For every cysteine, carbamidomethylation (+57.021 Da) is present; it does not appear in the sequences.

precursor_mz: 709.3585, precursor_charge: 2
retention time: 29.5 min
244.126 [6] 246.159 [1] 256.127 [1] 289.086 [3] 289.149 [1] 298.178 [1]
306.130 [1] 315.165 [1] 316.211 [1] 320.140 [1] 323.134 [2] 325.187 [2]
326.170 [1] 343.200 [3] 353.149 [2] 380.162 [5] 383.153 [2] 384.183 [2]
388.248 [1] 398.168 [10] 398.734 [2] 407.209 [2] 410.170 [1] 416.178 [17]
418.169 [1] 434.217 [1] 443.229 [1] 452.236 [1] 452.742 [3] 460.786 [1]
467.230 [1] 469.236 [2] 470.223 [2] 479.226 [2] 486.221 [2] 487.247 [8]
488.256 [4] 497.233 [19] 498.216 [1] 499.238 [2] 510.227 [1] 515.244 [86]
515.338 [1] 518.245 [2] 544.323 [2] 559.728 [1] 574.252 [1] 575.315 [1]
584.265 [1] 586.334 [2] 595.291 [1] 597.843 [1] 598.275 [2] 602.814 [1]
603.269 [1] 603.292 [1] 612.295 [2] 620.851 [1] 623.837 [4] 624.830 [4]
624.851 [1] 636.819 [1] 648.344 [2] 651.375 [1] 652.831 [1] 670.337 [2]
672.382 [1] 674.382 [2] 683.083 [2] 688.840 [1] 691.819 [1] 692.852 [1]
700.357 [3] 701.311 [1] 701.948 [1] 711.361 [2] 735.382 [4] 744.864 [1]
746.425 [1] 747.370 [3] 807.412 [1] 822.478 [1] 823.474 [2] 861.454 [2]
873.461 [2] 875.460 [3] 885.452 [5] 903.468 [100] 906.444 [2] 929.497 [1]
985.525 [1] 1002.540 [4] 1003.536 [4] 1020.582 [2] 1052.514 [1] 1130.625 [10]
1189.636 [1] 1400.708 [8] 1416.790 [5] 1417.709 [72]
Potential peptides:
- GDDKVPASQLMTR	very strong
Calculated monoisotopic mass: 1416.7031 Da
Mass error: -0.5 ppm
Protein: Inosine-5'-monophosphate dehydrogenase (guaB, A0A0H3C768)
Neutral mass: 1416.702 Da
Cleavage: one end was not made by the enzyme
Stretches of unproven order: G1-D3, Q9-L10, M11-R13
Assignments: 407.209 y3; 648.344 y5; 735.382 y6; 903.468 y8; 452.236 y8^2; 1002.540 y9; 1130.625 y10; 416.178 b4; 515.244 b5; 612.295 b6; 885.452 y8-H2O; 443.229 y8-H2O^2; 985.525 y9-NH3; 398.168 b4-H2O; 497.233 b5-H2O; 498.216 b5-NH3; 487.247 a5; 700.357 precursor-H2O^2; 1417.709 precursor; 256.127 internal PAS; 1003.536 y9 iso1

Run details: The sample material stems from Caulobacter vibrioides NA1000. Experimental condition: strain: NA1000; material: whole cells. Digestion protease: trypsin. The experiment used timsTOF Pro as its mass spectrometer.